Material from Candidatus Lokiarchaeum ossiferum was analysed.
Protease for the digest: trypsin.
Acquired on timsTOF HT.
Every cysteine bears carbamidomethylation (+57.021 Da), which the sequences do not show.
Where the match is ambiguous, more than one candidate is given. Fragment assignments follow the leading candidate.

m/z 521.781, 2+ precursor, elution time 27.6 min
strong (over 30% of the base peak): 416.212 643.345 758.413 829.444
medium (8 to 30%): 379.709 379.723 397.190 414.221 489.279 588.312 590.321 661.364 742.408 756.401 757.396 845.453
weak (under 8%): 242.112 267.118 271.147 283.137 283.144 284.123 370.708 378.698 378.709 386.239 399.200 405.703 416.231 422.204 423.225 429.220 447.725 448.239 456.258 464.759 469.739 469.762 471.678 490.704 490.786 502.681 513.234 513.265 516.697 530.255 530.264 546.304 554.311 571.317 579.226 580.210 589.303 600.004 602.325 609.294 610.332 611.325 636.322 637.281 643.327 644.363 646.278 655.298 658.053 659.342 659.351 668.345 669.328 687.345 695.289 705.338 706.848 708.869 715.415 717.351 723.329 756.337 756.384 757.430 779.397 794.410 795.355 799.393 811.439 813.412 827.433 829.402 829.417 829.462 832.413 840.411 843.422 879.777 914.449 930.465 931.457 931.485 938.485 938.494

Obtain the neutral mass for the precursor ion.
Mass (neutral) 1041.547 Da, computed as (m/z − 1.00728) × 2.

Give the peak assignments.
[(416.212, "y4"), (530.255, "y5"), (643.345, "y6"), (742.408, "y7"), (829.444, "y8"), (464.759, "y9 2+"), (513.234, "y5-NH3"), (811.439, "y8-H2O"), (283.137, "b3-H2O"), (284.123, "b3-NH3"), (513.265, "p-NH3 2+")]

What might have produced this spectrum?
NVSVLNPGDK 99%

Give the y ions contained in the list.
y4, y5, y6, y7, y8 and y9.